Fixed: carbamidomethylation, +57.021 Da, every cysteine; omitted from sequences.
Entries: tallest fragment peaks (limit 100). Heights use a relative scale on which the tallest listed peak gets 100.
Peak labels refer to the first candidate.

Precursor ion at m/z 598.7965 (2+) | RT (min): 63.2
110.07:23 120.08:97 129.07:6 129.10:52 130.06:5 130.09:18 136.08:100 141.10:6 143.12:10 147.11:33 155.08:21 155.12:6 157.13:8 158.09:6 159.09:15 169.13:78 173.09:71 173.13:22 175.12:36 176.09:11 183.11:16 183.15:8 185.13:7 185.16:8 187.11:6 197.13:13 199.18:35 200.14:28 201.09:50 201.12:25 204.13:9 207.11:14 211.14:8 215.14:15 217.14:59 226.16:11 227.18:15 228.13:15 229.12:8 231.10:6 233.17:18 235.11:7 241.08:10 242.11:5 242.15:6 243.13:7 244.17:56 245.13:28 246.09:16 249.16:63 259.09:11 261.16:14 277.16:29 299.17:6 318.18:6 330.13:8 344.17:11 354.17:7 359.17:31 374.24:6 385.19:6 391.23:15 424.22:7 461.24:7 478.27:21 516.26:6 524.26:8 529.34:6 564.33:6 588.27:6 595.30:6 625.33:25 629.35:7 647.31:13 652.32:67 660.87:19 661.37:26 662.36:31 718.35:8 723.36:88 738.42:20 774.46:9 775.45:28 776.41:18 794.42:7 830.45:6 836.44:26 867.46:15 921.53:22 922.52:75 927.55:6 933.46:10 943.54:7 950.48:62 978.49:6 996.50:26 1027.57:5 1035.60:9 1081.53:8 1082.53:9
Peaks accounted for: 147.11 y1 +K | 244.17 y2 +P | 391.23 y3 +F | 478.27 y4 +S | 738.42 y6 +LF | 867.46 y7 +E | 996.50 y8 +E | 201.09 b2 +AE | 330.13 b3 +E | 129.10 y1-18 | 130.09 y1-17 | 226.16 y2-18 | 461.24 y4-17 | 978.49 y8-18 | 173.09 a2 | 120.08 Imm-F
Peptide call: AEEELFSFPK
Confidence in the match: 0.99
PTMs: none
Molecular formula: C56H81N11O18
Monoisotopic mass: 1195.5761 Da
Error: +2.0 ppm
Intensity explained: 24%
Cleavages seen: 7 of 9
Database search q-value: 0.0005
Measured neutral mass: 1195.578 Da
Probably co-isolated: LMNLAGAYWR (2+, m/z 597.81): 175.12 y1 | 245.13 b2 | 359.17 b3 | 524.26 y3 | 595.30 y4 | 652.32 y5 | 723.36 y6 | 836.44 y7 | 950.48 y8 | 1081.53 y9

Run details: Protease for the digest: trypsin. Acquisition: HCD on Orbitrap Exploris 480.